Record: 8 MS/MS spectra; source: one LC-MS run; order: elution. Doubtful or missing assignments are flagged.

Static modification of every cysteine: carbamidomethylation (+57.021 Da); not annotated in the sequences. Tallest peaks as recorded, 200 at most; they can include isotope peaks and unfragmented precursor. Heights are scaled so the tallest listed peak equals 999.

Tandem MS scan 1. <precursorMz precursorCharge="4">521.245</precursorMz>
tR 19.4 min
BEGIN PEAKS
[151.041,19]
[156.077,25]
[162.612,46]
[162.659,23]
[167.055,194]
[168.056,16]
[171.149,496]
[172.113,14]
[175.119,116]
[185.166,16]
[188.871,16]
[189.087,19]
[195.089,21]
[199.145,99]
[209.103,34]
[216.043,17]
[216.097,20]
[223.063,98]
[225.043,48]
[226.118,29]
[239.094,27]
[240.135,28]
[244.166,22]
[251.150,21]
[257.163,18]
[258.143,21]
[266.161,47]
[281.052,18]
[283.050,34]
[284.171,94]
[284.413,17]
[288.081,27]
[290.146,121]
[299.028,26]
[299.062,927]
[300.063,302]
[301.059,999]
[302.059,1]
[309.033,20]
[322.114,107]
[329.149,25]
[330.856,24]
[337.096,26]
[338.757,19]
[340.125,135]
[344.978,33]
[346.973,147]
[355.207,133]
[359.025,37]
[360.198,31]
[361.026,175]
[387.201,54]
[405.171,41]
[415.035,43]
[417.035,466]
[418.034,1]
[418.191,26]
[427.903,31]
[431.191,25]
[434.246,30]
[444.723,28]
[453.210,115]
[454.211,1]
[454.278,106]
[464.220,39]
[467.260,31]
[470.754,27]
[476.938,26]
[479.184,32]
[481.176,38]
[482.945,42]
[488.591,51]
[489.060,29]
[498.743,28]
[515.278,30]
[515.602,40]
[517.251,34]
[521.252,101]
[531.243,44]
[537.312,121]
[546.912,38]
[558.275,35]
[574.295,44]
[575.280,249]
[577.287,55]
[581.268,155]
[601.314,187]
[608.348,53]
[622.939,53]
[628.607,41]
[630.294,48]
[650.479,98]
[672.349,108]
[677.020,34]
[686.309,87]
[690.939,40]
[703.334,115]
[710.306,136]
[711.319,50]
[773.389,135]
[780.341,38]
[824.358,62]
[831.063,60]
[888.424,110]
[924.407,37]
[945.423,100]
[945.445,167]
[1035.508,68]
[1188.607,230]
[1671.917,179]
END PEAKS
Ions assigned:
y2 +HK	284.17
y3 +A	355.21
y4 +V	454.28
y5 +M(ox)	601.31
y6 +A	672.35
y7 +T	773.39
y7^2	387.20
y8 +D	888.42
y8^2	444.72
y9 +G	945.45
y17^3	628.61
b2 +VV	199.15
y2-H2O	266.16
y5-CH4SO	537.31
y6-CH4SO	608.35
y9-H2O^2	464.22
a2	171.15
Sequences that fit:
1. VVSDHLQENN(deam)GDTAM(ox)VAHK: 70%
2. VVSDHLQEN(deam)NGDTAM(ox)VAHK: 10%
3. something else: 20%

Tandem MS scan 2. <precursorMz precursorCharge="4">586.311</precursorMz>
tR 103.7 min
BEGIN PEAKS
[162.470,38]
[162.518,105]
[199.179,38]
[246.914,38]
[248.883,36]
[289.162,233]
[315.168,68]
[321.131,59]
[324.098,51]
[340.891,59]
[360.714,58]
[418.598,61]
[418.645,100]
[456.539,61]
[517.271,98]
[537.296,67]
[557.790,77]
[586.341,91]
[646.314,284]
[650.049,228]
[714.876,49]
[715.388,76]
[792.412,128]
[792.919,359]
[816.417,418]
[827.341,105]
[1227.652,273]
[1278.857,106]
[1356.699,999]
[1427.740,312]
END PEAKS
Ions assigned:
y2 +NR	289.16
y4 +LD	517.27
y5 +E	646.31
y7 +GI	816.42
b6	715.39
b10^2	557.79
b11 +L	1227.65
b12 +E	1356.70
b13 +A	1427.74
b15^2 +VG	792.41
Sequences that fit:
1. GRRPFTDNLGLEAVGIELDNR: 99%
Molecular formula: C100H164N32O33 | Explained intensity: 62% | Protein: Dihydrolipoyl dehydrogenase (E2b, A0A288DUH2) | Residues whose order the peaks leave open: G1-T6, D7-G10, L18-D19, N20-R21

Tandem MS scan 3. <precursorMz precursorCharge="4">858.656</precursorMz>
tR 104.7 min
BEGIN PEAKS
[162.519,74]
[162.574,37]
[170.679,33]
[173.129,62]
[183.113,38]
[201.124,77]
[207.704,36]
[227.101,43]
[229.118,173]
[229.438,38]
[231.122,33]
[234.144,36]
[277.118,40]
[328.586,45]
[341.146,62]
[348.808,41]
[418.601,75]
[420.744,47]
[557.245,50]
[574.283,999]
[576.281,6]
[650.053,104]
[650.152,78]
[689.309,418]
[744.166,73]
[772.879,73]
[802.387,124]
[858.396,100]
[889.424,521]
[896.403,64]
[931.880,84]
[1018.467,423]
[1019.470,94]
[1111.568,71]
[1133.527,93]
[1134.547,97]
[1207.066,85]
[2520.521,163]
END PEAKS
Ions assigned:
y2 +SK	234.14
y5 +PNE	574.28
y6 +D	689.31
y7 +I	802.39
y8 +S	889.42
y9 +E	1018.47
b2 +LD	229.12
b20^2	1133.53
b21^2 +F	1207.07
a2	201.12
precursor^4	858.40
int. FE	277.12
int. PNE	341.15
y9+i	1019.47
Sequences that fit:
1. LDFSCVGGTDNIKHHNEVELFESIDPNESK selected as M+1: 90%
Molecular formula: C147H224N40O53S | Explained intensity: 69% | Protein: Prostaglandin E synthase 3 (LOC113065460, A0A6P6M9D2) | Residues whose order the peaks leave open: L1-D2, F3-L20, P26-E28, S29-K30

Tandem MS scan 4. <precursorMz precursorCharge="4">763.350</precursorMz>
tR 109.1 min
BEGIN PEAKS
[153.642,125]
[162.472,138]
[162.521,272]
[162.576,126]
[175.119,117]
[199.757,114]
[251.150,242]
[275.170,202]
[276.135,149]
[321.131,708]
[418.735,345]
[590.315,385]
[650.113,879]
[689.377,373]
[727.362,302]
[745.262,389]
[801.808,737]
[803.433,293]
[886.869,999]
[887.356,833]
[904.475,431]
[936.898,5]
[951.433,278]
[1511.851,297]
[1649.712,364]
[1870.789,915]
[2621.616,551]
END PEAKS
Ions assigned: no assignments
Sequences that fit: unassigned

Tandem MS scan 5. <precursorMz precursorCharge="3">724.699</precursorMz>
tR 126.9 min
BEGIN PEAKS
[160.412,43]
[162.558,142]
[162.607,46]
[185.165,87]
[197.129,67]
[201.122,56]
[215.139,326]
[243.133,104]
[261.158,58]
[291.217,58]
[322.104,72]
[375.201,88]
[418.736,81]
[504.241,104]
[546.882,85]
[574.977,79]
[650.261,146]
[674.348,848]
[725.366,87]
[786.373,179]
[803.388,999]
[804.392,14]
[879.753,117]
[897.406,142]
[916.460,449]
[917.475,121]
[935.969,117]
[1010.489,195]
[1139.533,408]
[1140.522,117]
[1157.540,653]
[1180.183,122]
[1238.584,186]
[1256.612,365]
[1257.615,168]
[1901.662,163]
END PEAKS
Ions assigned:
y2 +NK	261.16
y3 +N	375.20
y4 +E	504.24
y6 +GL	674.35
y7 +E	803.39
y8 +I	916.46
b2 +EL	243.13
b10	1157.54
b11 +V	1256.61
y7-NH3	786.37
b8-H2O	897.41
b9-H2O	1010.49
b10-H2O	1139.53
b10-NH3	1140.52
b11-H2O	1238.58
a2	215.14
int. LS	201.12
y7+i	804.39
b11+i	1257.62
Sequences that fit:
1. ELYLSHN(deam)GIEVIEGLENNK: 90%
Molecular formula: C95H150N24O34 | Explained intensity: 77% | Residues whose order the peaks leave open: E1-L2, Y3-E10, G14-L15, N18-K19

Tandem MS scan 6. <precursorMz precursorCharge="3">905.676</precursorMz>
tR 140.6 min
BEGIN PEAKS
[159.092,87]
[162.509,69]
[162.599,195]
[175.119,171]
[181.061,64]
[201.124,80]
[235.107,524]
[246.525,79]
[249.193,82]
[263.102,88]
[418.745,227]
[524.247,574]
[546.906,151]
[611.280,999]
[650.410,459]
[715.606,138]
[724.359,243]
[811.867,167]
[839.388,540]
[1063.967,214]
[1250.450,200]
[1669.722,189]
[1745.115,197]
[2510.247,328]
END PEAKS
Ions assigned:
y1 +R	175.12
y4 +SFD	524.25
y5 +S	611.28
y6 +L	724.36
y7 +D	839.39
y10 +S(ph)DE	1250.45
b2 +DF	263.10
a2	235.11
int. LS	201.12
W immonium	159.09
Sequences that fit:
1. DFNNWKDWEDDS(ph)DEDLSSFDR: 90%
Molecular formula: C113H152N29O48P | Explained intensity: 58% | Protein: Prostaglandin E synthase 3 (ptges3a, A0A6P6MUD9) | Residues whose order the peaks leave open: D1-F2, N3-D11, S12-E14, S18-D20

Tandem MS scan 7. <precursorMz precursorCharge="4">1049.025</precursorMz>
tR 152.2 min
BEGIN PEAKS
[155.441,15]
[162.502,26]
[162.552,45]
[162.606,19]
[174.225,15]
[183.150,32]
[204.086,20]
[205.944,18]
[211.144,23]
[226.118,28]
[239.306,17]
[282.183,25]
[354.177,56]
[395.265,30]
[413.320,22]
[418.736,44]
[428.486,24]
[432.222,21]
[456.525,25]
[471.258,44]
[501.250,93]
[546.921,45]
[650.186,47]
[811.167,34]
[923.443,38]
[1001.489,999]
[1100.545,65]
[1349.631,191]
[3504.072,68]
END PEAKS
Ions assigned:
y3 +EQR	432.22
y8	1001.49
y8^2	501.25
y9 +V	1100.55
b4	471.26
b16^2	923.44
b23^2	1349.63
int. IP-CO	183.15
int. IP	211.14
int. PQ	226.12
int. PLA	282.18
int. PQQ	354.18
int. PLAL	395.27
Sequences that fit:
1. DNKIPEDMQDKEFAAILQEEPQQPLALVPLTEEEQR selected as M+1: 60%
2. something else: 40%

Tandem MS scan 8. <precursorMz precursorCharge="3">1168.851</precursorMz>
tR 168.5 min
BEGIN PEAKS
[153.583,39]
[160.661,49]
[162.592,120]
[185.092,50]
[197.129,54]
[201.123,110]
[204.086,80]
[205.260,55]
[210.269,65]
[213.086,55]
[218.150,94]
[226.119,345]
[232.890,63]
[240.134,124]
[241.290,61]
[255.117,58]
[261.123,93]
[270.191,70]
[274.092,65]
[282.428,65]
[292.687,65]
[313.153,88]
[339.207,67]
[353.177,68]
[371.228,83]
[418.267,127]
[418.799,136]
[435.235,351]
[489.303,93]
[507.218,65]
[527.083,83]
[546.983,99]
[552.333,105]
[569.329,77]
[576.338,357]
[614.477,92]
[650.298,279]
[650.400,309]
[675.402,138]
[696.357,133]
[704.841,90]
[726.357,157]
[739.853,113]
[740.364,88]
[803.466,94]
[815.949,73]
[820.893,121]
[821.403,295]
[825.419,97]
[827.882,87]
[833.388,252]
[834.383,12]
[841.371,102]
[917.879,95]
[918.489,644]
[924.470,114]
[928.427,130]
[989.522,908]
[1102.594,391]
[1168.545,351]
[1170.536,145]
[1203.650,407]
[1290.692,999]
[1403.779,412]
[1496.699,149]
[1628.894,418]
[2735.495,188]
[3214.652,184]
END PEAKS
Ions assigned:
y2 +AK	218.15
y4 +SL	418.27
y5 +A	489.30
y6 +S	576.34
y7 +V	675.40
y8 +Q	803.47
y9 +D	918.49
y10 +A	989.52
y11 +L	1102.59
y12 +T	1203.65
y13 +S	1290.69
y14 +L	1403.78
y16 +PQ	1628.89
b2 +RL	270.19
b5 +S(ph)NV	650.30
y2-NH3	201.12
b3-H3PO4	339.21
b5-H3PO4	552.33
int. PQ	226.12
Sequences that fit:
1. RLS(ph)NVS(ph)SSGSINMTDS(ph)PQLSTLADQVSASLAK: 25%
2. RLS(ph)NVSS(ph)SGSINMTDS(ph)PQLSTLADQVSASLAK: 25%
3. RLS(ph)NVS(ph)SSGS(ph)INMTDSPQLSTLADQVSASLAK: 10%
4. RLS(ph)NVSS(ph)SGS(ph)INMTDSPQLSTLADQVSASLAK: 5%
5. something else: 35%

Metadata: Sample: Carassius carassius. The protein sample was treated with trypsin for digestion. Tandem mass spectra were obtained on Q Exactive.